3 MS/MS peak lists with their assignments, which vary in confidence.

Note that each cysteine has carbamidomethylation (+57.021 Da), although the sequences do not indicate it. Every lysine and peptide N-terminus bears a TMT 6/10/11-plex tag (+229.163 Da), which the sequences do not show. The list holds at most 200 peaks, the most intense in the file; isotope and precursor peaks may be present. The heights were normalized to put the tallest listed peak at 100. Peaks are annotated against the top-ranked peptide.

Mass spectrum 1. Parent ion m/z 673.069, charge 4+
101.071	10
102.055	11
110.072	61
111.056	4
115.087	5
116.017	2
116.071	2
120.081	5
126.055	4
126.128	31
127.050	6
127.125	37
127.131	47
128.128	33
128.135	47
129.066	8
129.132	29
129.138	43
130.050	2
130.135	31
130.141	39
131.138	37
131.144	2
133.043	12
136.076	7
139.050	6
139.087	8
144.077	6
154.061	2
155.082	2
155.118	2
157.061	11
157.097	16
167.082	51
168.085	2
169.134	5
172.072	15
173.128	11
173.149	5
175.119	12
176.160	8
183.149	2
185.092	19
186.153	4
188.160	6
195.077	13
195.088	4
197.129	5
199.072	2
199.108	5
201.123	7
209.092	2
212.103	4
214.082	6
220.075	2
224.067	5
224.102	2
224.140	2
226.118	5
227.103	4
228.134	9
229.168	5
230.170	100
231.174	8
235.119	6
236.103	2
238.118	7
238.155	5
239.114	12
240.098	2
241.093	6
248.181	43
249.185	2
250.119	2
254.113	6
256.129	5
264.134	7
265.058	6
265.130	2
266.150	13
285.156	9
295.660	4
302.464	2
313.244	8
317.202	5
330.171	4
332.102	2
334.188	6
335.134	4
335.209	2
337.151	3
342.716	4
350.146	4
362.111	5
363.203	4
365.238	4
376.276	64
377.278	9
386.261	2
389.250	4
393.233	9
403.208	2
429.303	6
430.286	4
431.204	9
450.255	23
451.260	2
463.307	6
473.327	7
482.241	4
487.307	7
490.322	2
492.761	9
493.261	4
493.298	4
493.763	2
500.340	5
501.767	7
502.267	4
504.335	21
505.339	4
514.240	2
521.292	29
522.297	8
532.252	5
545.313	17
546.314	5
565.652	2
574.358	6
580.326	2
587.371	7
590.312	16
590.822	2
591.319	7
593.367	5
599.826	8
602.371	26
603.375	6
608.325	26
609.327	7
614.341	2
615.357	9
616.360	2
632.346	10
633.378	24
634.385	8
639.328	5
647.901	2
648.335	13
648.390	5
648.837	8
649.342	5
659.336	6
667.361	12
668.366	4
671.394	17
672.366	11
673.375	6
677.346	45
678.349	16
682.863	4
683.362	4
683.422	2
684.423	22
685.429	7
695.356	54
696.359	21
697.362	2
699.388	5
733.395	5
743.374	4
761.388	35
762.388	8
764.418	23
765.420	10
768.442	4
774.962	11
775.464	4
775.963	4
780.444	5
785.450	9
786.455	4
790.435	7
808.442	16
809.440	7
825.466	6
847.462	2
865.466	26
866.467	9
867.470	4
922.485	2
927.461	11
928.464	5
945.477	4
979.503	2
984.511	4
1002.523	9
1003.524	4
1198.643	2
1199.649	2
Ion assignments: no assignments
Rank 1: no confident match

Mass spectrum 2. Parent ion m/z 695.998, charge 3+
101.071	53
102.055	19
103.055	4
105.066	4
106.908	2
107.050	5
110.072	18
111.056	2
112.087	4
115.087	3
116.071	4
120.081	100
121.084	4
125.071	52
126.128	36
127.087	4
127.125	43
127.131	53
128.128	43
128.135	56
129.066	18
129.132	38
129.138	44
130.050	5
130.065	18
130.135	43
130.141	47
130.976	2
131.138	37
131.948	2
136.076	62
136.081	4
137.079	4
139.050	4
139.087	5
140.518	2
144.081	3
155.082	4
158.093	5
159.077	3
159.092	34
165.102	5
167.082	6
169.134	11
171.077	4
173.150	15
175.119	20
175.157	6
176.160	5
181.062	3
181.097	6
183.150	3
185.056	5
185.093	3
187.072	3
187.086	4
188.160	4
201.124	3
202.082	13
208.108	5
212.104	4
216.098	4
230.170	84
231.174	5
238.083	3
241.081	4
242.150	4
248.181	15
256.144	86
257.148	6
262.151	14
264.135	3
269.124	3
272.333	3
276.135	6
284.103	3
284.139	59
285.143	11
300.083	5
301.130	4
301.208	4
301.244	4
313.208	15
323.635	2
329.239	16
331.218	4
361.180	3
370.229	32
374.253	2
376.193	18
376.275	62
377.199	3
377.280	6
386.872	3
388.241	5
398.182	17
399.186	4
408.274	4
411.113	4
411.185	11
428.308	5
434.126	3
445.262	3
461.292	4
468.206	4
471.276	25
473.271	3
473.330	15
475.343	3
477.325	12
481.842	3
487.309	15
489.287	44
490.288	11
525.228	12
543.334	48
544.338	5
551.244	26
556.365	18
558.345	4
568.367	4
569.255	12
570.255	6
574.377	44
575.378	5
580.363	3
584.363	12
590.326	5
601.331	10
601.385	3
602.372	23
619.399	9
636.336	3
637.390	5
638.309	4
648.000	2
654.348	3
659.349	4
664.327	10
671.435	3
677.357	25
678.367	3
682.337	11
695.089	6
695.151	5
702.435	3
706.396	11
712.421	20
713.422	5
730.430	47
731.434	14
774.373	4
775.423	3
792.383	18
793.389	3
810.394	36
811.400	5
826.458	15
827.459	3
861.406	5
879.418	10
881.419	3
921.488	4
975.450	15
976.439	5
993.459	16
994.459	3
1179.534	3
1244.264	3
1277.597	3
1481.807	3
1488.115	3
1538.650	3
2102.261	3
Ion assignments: 175.119 is y1, 262.151 is y2, 376.193 is y3, 590.326 is y5, 677.357 is y6, 792.383 is y7, 879.418 is y8, 993.459 is y9, 1179.534 is y10, 411.185 is b1, 468.206 is b2, 569.255 is b3, 682.337 is b4, 810.394 is b5, 158.093 is y1-NH3, 659.349 is y6-H2O, 774.373 is y7-H2O, 861.406 is y8-H2O, 975.450 is y9-H2O, 976.439 is y9-NH3, 370.229 is b2-H3PO4, 471.276 is b3-H3PO4, 551.244 is b3-H2O, 584.363 is b4-H3PO4, 664.327 is b4-H2O, 712.421 is b5-H3PO4, 654.348 is a4, 398.182 is int PWN, 101.071 is immonium Q, 112.087 is immonium R-NH3, 159.092 is immonium W, 230.170 is intact tag, 126.128 is reporter, 127.125 is reporter, 127.131 is reporter, 128.128 is reporter, 128.135 is reporter, 129.132 is reporter, 129.138 is reporter, 130.135 is reporter, 130.141 is reporter, 131.138 is reporter, 231.174 is intact tag 13C, 377.199 is y3 13C, 399.186 is int PWN 13C, 570.255 is b3 13C, 678.367 is y6 13C, 713.422 is b5-H3PO4 13C, 793.389 is y7 13C, 811.400 is b5 13C, 994.459 is y9 13C
Rank 1: T(ph)GTLQPWNSDSTLNSR
Probability correct: 50%
Lower-ranked matches: TGT(ph)LQPWNSDSTLNSR - 45%
Localization is not certain.
Species: Homo sapiens

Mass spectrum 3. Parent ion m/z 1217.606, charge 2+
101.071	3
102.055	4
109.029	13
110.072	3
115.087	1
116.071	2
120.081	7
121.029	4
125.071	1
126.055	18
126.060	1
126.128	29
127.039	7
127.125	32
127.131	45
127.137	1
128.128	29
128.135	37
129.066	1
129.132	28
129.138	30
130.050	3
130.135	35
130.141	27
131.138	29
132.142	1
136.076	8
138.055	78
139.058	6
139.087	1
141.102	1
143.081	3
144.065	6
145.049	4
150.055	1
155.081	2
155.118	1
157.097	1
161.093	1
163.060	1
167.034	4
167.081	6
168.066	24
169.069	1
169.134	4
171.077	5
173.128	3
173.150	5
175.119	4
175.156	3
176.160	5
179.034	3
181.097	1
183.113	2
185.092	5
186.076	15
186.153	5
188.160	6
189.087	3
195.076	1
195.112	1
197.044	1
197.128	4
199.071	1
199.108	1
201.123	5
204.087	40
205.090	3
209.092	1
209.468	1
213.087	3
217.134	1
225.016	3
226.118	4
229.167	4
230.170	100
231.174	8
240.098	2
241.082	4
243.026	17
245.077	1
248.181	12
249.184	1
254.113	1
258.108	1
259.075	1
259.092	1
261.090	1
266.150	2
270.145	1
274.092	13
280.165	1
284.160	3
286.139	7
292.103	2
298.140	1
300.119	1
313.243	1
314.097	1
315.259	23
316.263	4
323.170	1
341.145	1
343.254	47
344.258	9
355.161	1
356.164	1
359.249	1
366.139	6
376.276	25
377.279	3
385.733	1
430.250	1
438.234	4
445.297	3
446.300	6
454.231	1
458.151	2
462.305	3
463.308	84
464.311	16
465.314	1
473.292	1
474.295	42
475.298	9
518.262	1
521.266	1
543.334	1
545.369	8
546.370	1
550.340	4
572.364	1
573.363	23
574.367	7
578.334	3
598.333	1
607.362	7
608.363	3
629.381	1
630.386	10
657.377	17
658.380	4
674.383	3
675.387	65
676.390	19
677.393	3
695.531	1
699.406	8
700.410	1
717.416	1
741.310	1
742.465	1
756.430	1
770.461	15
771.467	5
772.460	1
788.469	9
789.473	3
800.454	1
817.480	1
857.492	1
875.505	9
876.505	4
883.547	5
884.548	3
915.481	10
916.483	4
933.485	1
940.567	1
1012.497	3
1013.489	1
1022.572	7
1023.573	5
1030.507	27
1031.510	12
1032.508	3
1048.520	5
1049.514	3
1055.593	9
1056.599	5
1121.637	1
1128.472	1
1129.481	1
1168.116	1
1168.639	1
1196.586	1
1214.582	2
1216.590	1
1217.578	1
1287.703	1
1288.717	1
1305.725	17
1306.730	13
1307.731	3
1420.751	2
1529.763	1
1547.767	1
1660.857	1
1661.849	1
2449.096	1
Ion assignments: no assignments
Rank 1: no peptide assigned

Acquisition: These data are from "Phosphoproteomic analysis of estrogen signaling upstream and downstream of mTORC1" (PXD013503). The material is from Homo sapiens. Instrument = Q Exactive.